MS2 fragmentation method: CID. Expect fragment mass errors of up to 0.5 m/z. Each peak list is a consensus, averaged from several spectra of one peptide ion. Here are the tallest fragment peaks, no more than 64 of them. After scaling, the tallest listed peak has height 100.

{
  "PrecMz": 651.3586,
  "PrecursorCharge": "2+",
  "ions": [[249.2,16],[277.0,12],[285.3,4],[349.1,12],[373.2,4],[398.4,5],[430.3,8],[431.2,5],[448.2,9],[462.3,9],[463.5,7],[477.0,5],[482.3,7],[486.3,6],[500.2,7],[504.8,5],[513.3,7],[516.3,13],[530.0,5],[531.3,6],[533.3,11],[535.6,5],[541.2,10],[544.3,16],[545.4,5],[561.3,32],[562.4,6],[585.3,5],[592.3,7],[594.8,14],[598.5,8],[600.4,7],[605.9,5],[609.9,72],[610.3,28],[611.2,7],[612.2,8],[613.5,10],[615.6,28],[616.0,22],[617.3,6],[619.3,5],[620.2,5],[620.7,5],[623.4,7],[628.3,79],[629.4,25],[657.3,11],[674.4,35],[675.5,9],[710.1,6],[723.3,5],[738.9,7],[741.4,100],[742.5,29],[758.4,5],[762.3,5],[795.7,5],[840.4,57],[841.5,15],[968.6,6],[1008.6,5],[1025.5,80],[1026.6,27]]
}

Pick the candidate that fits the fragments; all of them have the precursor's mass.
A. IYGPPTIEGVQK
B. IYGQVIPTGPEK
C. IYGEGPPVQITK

B (IYGQVIPTGPEK). The number of matched b and y ions is 8 for A, 14 for B and 7 for C.

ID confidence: 0.99
Assigned peaks: 741.4: y7 | 1025.5: y10 | 628.3: y6 | 840.4: y8 | 674.4: b6 | 561.3: b5 | 742.5: y7 iso1 | 610.3: y6-H2O | 629.4: y6 iso1 | 544.3: b5-NH3 | 249.2: a2 | 841.5: y8 iso1 | 594.8: y11++ | 277.0: b2 | 657.3: b6-NH3 | 533.3: a5 | 462.3: b4 | 675.5: b6 iso1 | 430.3: y4 | 562.4: b5 iso1 | 531.3: y5 | 968.6: y9 | 545.4: b5-NH3 iso1 | 723.3: y7-H2O | 373.2: y3